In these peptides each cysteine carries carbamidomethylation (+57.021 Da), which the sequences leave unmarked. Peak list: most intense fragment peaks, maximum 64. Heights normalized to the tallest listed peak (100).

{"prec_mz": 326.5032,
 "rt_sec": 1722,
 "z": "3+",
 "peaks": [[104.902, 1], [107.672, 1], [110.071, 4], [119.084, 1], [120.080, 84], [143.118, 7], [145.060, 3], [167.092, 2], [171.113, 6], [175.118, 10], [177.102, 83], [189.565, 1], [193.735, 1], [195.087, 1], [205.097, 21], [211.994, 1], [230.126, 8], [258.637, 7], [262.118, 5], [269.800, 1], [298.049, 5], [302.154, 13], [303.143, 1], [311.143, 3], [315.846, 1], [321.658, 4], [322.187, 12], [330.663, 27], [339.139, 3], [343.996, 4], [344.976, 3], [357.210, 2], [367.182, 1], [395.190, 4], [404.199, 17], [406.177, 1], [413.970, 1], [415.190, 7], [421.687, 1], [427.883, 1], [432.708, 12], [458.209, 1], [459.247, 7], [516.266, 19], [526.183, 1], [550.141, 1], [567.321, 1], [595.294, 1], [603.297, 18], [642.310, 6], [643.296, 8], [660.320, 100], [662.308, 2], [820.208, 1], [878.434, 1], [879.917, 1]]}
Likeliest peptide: LGFGSGHFR (prob. 0.99)
Protein match: Fibronectin (FN1, P02751); Position in protein: 2327-2335; Measured neutral mass: 976.488 Da
Matched peaks: immonium H 110.071; immonium F 120.080; a2 143.118; internal-GS 145.060; internal-GH-CO 167.092; b2 171.113; y1 175.118; internal-GF-CO 177.102; internal-GH 195.087; internal-GF 205.097; y3 2+ 230.126; y4 2+ 258.637; internal-GFG 262.118; y7 3+ 269.800; y5 2+ 302.154; y6-H2O 2+ 321.658; y2 322.187; y6 2+ 330.663; internal-GSGH 339.139; y7-H2O 2+ 395.190; y7 2+ 404.199; y8 2+ 432.708; y3 459.247; y4 516.266; y5 603.297; y6-H2O 642.310; y6-NH3 643.296; y6 660.320

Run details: The sample under study is from Homo sapiens. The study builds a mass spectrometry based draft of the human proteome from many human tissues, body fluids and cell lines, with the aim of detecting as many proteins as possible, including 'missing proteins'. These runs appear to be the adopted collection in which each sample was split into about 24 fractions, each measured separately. The technique used to fragment the peptides was HCD.